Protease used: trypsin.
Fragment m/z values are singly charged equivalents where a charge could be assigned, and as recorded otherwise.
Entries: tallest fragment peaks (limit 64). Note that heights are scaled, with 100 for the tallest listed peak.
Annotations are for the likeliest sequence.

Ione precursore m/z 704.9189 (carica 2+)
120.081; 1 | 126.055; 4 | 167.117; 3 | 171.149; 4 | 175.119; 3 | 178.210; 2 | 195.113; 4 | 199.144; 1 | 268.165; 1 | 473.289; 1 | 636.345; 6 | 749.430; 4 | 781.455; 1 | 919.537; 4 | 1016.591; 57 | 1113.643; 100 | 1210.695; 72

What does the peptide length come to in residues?
13 amino acid residues.

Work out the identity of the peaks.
[(175.119, "y1+ +R"), (636.345, "y5+"), (749.430, "y6+ +L"), (919.537, "y8+ +GL"), (1016.591, "y9+ +P"), (1113.643, "y10+ +P"), (1210.695, "y11+ +P"), (199.144, "b2+ +VV"), (171.149, "a2+"), (167.117, "int(PP-CO)"), (195.113, "int(PP)"), (268.165, "int(PGL)")]

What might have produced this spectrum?
VVPPPGLLYVAQR (very strong)

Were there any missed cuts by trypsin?
No.